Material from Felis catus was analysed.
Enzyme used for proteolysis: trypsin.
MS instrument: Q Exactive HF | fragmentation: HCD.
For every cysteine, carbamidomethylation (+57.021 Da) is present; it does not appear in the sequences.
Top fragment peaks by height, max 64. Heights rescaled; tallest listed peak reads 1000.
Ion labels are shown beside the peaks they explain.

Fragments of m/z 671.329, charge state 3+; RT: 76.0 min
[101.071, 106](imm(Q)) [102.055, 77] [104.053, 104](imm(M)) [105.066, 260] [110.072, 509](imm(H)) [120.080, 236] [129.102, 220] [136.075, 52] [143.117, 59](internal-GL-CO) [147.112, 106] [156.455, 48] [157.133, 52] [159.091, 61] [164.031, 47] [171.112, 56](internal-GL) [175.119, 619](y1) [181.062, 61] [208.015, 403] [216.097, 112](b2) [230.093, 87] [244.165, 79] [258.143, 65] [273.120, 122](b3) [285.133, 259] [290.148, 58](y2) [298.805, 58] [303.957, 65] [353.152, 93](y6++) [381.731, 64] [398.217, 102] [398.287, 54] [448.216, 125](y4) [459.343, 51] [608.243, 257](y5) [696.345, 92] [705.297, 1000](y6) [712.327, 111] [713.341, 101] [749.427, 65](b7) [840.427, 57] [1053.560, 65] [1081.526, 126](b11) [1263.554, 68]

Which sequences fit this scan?
* SQGLILHGSGMLLPCGTDR: 90%

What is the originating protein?
Amyloid beta precursor like protein 1 (APLP1, A0ABI8A173), residues 183 to 201.

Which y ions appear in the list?
y1, y2, y4, y5 and y6.

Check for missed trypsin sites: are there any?
Zero missed sites.

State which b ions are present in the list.
b2, b3, b7 and b11.